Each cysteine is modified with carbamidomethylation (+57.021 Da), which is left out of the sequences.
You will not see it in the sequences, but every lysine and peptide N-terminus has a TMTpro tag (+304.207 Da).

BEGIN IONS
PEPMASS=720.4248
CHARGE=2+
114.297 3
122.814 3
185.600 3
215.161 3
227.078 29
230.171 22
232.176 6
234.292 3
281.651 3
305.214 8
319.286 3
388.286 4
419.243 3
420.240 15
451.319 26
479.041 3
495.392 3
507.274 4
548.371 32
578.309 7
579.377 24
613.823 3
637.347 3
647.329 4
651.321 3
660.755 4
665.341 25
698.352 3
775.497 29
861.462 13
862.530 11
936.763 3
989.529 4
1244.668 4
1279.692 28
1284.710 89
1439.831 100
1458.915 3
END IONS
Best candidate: DSASPVQK, probability 99%
Modified residues: only the fixed ones
Formula: C50[13C]14H108N12[15N]4O20
Monoisotopic mass: 1438.8277 Da
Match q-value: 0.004
Observed mass: 1438.835 Da
What each peak is:
- cleaved tag, 305.214
- b1, 420.240
- y1, 451.319
- b2, 507.274
- b3, 578.309
- y2, 579.377
- a4, 637.347
- b4-18, 647.329
- b4, 665.341
- y4, 775.497
- b6, 861.462
- y5, 862.530
- b7, 989.529
- parent, 1439.831

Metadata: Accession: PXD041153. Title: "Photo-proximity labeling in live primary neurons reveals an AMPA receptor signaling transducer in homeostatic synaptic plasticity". The sample was sourced from Rattus norvegicus. Photo-proximity labeling with antibody-conjugated flavin photocatalysts was used in live primary rat neurons to biotinylate and recover proteins near the GluA1 subunit of AMPA receptors. Enriched proteins were quantified by TMT multiplexed proteomics to find interactors, leading to a calcium sensor involved in homeostatic plasticity. Recorded for this sample: material: primary neurons. enzyme=trypsin. The spectra were recorded on Orbitrap Exploris 480. These are deconvoluted peaks, so an ion of higher charge, the precursor included, can appear at its 1+ m/z.